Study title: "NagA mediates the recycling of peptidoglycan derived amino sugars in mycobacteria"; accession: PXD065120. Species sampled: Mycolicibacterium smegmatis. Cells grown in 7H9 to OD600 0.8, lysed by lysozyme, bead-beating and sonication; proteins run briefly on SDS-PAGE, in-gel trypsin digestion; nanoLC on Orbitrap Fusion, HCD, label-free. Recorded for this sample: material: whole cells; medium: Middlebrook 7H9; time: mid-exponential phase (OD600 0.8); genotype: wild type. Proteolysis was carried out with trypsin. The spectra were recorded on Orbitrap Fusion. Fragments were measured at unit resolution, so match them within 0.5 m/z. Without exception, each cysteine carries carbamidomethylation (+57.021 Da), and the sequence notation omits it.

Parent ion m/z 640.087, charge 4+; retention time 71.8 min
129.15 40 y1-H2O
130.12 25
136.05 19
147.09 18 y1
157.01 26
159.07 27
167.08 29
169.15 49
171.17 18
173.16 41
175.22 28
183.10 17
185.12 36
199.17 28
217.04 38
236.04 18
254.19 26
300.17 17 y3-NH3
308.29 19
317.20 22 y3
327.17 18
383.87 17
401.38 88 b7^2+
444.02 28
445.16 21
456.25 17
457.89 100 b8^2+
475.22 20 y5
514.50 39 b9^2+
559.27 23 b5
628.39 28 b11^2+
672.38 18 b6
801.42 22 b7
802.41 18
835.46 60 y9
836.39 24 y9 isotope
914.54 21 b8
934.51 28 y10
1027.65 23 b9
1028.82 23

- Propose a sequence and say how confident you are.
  {"NHGLHIEILIDPSSPVGSTDSAGIK": "99%"}

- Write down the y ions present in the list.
  y1, y3, y5, y9 and y10.

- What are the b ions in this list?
  b5, b6, b7, b8, b9 and b11.